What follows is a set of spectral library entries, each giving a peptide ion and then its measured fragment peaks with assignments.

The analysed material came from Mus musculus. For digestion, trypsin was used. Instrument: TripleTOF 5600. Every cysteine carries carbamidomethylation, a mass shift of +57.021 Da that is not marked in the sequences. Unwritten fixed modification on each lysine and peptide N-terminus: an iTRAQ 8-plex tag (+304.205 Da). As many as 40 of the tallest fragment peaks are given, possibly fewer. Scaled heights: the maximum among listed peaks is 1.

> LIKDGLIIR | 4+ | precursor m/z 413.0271
139.0839,0.078
141.0934,0.078
143.1019,0.257
143.1125,0.076
145.0985,0.221
145.1067,0.144
156.1109,0.080
158.0914,0.074 y1-NH3
163.1111,0.075
175.1177,0.302 y1
188.1467,0.083
199.1807,0.122
201.1801,0.291
203.1837,0.059
205.1892,0.052
219.1913,0.118
271.1772,0.141 y2-NH3
286.1380,0.145 int. DGL
288.2049,0.170 y2
304.2243,0.139
305.2045,0.169
305.2073,0.271
305.2166,0.167
388.2840,0.062
390.2973,0.157 a1
401.2876,0.340 y3
417.2953,0.061
418.2936,1.000 b1
461.2893,0.053
461.3040,0.061
514.3598,0.070
514.3768,0.067 y4
531.3769,0.058 b2
548.3339,0.065 int. KD
571.3929,0.483 y5
668.4083,0.056 y6-H2O
686.4156,0.300 y6
686.4413,0.070
814.5168,0.097
1118.7148,0.081 y7
P(correct): 0.99

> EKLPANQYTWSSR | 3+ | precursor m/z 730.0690
130.0672,0.071
132.0758,0.062
141.0921,0.091
143.1018,0.065
145.0977,0.087
147.1064,0.068
159.0896,0.071 Imm-W
159.1012,0.081
160.0854,0.215
162.0953,0.075
175.1187,0.153 y1
201.1834,0.319
203.1815,0.123
205.1895,0.091
219.1947,0.137
305.2113,0.107 cleaved tag
433.7834,0.159 b2 2+
434.2516,0.263 b1
434.2718,0.102
535.2689,0.088 y4
562.3365,0.092
636.3145,0.126 y5
657.4255,0.090
675.4285,0.089
733.4608,0.076
747.3972,0.074
799.3721,0.168 y6
865.4995,0.068
927.4313,0.120 y7
951.6482,0.142 a3
979.6324,0.286 b3
1014.5413,0.069
1041.4777,0.127 y8
1042.5068,0.062
1191.5496,0.077 y10-H2O
1209.5587,1.000 y10
1209.6082,0.140
1209.6318,0.075
1323.6552,0.068
2188.1929,0.448 precursor
P(correct): 0.99

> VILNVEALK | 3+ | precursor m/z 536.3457
136.0758,0.163
141.0926,0.112
141.1010,0.112
143.1083,0.081
145.0998,0.106
147.1098,0.184
149.1160,0.078
160.0862,0.079
186.1222,0.078
201.1852,0.404
203.1871,0.234
205.1916,0.157
219.1933,0.238
221.1955,0.191
223.2046,0.072
228.1360,0.090 int. LN
229.1214,0.088
304.2313,0.075
305.2109,0.230 cleaved tag
323.2226,0.193
376.2784,0.150
404.2766,1.000 b1
404.2992,0.158
451.3028,0.578
451.3188,0.553 y1
517.3614,0.845 b2
518.3566,0.100
564.3977,0.232 y2
630.4478,0.405 b3
635.4211,0.142
635.4424,0.124 y3
690.3936,0.084
744.4553,0.149
744.4938,0.806 b4
745.5092,0.106
764.4794,0.130 y4
843.5598,0.081 b5
902.4625,0.069
902.4885,0.067
972.6081,0.093 b6
P(correct): 0.99